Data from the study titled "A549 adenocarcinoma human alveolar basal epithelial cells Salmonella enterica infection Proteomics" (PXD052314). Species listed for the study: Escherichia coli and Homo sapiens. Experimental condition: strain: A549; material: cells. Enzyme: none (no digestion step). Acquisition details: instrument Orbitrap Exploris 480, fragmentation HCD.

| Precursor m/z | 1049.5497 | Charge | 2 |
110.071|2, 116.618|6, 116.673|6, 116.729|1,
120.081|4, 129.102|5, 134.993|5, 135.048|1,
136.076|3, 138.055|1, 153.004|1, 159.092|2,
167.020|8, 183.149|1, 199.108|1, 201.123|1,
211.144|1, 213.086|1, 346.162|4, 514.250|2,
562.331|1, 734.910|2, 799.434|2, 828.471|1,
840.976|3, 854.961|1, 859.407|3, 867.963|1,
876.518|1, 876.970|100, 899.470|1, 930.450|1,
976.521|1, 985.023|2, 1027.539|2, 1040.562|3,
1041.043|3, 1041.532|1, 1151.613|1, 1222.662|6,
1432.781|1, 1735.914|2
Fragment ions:
346.162: y3
859.407: y8
930.450: y9
734.910: y13²⁺
799.434: y14²⁺
899.470: b7
876.970: b15²⁺
985.023: y17-H2O²⁺
1222.662: b10-NH3
1735.914: b15-NH3
867.963: b15-H2O²⁺
1041.043: parent-NH3²⁺
183.149: int. PI-CO
199.108: int. PT
211.144: int. PI
213.086: int. DP
514.250: int. PITSD
120.081: immonium F
Proposed peptides:
  [Gln->pyro-Glu]-QLFEELRRLAPITSDPTE: 90%
PTMs: cyclisation to pyroglutamate on the N-terminus
Error: +5.1 ppm
Matched intensity: 69%
Cleavages seen: 6 of 17
Protein match: Pyruvate kinase PKM (PKM, P14618)
Protein's organism: Homo sapiens
Precursor neutral mass: 2097.085 Da
Residues the ladder does not order: Q1-E4, L6-R7, R8-L9, P11-D15, P16-E18